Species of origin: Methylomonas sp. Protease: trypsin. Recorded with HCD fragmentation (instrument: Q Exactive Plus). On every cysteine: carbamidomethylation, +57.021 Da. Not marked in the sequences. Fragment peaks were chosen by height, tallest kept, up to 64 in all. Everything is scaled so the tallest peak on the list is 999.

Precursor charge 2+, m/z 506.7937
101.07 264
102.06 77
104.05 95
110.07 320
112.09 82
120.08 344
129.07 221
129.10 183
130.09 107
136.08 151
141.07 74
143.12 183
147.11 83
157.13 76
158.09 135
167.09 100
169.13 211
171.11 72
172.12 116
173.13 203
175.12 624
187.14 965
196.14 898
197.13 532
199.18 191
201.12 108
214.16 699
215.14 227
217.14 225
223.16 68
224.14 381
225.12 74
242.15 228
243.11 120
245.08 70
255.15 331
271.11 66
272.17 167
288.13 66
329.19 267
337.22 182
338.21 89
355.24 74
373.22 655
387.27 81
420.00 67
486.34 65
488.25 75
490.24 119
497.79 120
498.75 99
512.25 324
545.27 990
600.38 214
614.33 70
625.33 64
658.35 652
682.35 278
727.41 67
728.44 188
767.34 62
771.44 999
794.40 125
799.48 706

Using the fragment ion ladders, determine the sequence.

Precursor m/z 506.7937 at 2+ works out to 1011.573 Da neutral mass.

y series | from C-terminus | start H2O + H+ (19.018):
y1 175.12: +156.10 = R
y2 272.17: +97.05 = P
y3 373.22: +101.05 = T
y4 488.25: +115.03 = D
y5 545.27: +57.02 = G
y6 658.35: +113.08 = L/I
y7 771.44: +113.09 = L/I
Spacing between the final y ion and MH+: 241.14 = a gap that could be L/I + Q

Combined: <241.14>LLGDTPR. These steps give only the mass of each gap. I and L are not distinguished.

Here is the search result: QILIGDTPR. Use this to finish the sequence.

QI accounts for the 241.14 gap (calc. 241.143).
Its calculated mass is 1011.571 Da, and the precursor gives 1011.573.

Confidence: 99%
Interpreted peaks: 175.12 = y1 +R; 272.17 = y2 +P; 373.22 = y3 +T; 488.25 = y4 +D; 545.27 = y5 +G; 658.35 = y6 +I; 771.44 = y7 +L; 242.15 = b2 +QI; 158.09 = y1-17; 255.15 = y2-17; 224.14 = b2-18; 225.12 = b2-17; 337.22 = b3-18; 338.21 = b3-17; 101.07 = a1; 214.16 = a2; 497.79 = precursor-18^2+; 143.12 = int. IG-28; 171.11 = int. IG; 112.09 = imm(R-17)
Another precursor seems to contribute: TLAQNVLVR/2 at m/z 507.31, with 215.14 = b2; 387.27 = y3; 486.34 = y4; 600.38 = y5; 728.44 = y6; 799.48 = y7